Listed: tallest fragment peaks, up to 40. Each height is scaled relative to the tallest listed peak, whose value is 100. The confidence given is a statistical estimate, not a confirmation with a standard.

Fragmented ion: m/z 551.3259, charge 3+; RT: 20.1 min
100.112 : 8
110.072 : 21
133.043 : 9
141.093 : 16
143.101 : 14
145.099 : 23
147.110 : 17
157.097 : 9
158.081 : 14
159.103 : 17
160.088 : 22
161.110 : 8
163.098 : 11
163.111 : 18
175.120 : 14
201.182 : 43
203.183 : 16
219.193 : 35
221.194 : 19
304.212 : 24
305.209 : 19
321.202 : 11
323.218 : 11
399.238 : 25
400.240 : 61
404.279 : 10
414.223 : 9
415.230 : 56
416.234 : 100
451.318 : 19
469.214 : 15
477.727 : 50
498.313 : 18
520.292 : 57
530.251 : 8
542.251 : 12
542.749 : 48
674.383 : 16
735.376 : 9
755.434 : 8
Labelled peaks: 175.12 (y1) | 304.21 (y2++) | 404.28 (b1)
Call: [+304.2054]-VAAETPGDK[+304.2054]R (tentative, 55%); alternatively something else (tentative, 45%)
Observed mass: 1650.956 Da

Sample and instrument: The sample under study is from Penaeus vannamei. Conditions of this sample: material: hepatopancreas; treatment: white spot syndrome virus infection; time: 12 h post infection. Digestion was done with trypsin. Instrument = Q Exactive HF.